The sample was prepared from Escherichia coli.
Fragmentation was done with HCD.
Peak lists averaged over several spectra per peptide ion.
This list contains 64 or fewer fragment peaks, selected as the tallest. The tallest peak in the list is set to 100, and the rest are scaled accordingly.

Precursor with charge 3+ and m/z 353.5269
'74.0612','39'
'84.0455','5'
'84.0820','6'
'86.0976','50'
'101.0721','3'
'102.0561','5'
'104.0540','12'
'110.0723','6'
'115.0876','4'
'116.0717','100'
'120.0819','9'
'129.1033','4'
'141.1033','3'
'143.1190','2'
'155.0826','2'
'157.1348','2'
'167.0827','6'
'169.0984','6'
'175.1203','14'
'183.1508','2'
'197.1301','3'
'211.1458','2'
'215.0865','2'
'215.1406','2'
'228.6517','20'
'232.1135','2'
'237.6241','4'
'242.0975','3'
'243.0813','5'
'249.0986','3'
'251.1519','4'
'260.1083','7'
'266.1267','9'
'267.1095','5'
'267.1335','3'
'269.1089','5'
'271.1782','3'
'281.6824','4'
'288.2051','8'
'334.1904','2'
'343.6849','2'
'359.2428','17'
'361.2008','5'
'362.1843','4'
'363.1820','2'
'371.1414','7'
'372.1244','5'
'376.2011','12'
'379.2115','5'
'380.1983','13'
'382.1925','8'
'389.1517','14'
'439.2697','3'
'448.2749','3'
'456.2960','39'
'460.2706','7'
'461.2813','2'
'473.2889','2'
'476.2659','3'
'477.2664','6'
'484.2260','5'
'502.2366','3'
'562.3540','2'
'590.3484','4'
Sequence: QMEITPAIR
Match confidence: 0.99
PTMs: none
Formula: C45H79N13O14S
Calculated mass: 1057.5590 Da
Share of listed intensity explained: 51%
Bond coverage: 7 of 8
Source protein: Ribosome-associated inhibitor A (raiA, P0AD49)
Position in protein: 9-17
Protein's organism: Escherichia coli
Residues the ladder does not order: Q1-M2
Annotation:
imm T: 74.0612
imm E-H2O: 84.0455
imm L/I: 86.0976
a1: 101.0721
imm E: 102.0561
imm M: 104.0540
PA-CO internal: 141.1033
PA internal: 169.0984
y1: 175.1203
IT-H2O internal: 197.1301
IT internal: 215.1406
y4^2: 228.6517
a2: 232.1135
b2-H2O: 242.0975
b2-NH3: 243.0813
b2: 260.1083
y2-NH3: 271.1782
y2: 288.2051
y3: 359.2428
b3-H2O: 371.1414
b3-NH3: 372.1244
b3: 389.1517
y4-NH3: 439.2697
y4: 456.2960
b4-H2O: 484.2260
b4: 502.2366